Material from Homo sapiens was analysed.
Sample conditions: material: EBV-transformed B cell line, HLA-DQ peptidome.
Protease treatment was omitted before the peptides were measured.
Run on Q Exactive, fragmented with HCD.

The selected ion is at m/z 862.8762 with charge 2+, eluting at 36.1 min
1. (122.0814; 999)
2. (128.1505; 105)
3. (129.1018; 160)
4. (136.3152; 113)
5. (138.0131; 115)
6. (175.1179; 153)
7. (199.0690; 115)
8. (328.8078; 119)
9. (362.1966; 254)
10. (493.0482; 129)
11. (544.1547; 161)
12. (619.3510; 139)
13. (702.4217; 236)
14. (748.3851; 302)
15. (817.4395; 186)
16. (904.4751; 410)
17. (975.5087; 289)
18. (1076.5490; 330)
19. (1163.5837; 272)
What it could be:
  EDDDSSTASDSDVLIR: 90%
Modified residues: none; Calculated monoisotopic mass: 1723.7384 Da; Intensity explained: 44%; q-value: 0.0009; Protein's organism: Homo sapiens; Observed mass: 1723.738 Da; Stretches of unproven order: E1-S5, S11-I15
Peaks accounted for: y(8) = 904.4751, y(10) = 1076.5490, y(9) = 975.5087, y(11) = 1163.5837, y(6) = 702.4217, y(7) = 817.4395, b(5)-H2O = 544.1547, y(1) = 175.1179